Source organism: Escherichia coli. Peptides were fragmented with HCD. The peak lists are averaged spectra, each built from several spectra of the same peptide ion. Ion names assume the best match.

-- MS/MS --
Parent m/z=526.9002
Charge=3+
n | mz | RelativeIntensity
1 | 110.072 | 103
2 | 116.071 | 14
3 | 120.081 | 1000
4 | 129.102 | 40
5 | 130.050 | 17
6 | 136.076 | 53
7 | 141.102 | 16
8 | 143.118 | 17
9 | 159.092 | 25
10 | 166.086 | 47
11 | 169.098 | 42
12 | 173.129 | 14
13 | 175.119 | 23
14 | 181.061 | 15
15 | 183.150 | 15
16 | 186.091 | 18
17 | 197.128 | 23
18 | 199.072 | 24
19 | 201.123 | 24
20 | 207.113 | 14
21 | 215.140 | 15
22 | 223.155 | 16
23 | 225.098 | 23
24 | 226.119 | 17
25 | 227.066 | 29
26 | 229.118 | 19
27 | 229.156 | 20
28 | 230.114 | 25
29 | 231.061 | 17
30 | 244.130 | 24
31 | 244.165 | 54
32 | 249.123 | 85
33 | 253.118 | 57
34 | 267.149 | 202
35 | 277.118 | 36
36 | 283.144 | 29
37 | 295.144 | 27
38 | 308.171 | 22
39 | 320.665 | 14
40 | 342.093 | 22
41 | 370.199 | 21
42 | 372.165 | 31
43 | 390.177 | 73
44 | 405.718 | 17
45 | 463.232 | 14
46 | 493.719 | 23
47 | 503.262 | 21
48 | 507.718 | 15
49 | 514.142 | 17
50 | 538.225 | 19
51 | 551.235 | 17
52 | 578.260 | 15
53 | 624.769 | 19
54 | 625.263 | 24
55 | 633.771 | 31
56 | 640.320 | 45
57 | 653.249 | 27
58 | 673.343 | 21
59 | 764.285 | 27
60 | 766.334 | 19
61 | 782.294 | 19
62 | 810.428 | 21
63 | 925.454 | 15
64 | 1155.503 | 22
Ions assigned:
110.072  H immonium
120.081  F immonium
166.086  y(1)
225.098  int. HS
231.061  int. DD
249.123  int. FE-CO
253.118  y(2)
267.149  a(2)
277.118  int. FE
295.144  b(2)
308.171  int. GLH
320.665  y(5)^2
372.165  y(3)-H2O
390.177  y(3)
405.718  y(7)^2
463.232  y(8)^2
503.262  y(4)
578.260  y(10)^2
633.771  y(11)-H2O^2
640.320  y(5)
810.428  y(7)
925.454  y(8)
1155.503  y(10)
Proposed peptide: FFEDDDGLHIHSF
Match confidence: 0.99
Molecular formula: C73H95N17O23; Organism: Escherichia coli